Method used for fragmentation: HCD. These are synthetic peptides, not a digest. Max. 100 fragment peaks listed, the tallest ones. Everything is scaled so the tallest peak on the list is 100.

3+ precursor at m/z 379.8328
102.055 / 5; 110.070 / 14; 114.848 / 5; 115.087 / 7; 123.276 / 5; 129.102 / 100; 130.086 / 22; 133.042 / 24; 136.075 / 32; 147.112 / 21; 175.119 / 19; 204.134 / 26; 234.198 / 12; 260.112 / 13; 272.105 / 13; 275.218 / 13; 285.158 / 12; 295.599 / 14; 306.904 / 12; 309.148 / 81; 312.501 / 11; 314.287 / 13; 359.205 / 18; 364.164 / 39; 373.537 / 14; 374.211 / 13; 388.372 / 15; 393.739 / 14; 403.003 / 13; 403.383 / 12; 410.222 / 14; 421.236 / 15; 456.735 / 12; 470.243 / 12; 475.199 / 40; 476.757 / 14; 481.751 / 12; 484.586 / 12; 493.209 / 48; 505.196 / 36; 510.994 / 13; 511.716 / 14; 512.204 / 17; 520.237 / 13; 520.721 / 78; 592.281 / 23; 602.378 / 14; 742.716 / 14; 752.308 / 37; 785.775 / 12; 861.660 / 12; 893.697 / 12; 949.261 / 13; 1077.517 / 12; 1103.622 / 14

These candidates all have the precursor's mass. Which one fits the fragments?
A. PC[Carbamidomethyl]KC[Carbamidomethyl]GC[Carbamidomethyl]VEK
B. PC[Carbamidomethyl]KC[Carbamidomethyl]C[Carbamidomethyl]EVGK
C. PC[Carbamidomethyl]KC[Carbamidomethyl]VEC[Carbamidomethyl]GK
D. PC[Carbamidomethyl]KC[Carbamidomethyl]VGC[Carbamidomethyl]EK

C, that is, PC[Carbamidomethyl]KC[Carbamidomethyl]VEC[Carbamidomethyl]GK.

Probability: 99%
Peak identities: [(102.055, "immonium E"), (129.102, "y1-H2O"), (130.086, "y1-NH3"), (133.042, "immonium C(cam)"), (147.112, "y1"), (204.134, "y2"), (364.164, "y3"), (475.199, "y4-H2O"), (493.209, "y4"), (511.716, "y8-H2O^2"), (512.204, "y8-NH3^2"), (520.721, "y8^2"), (592.281, "y5"), (752.308, "y6")]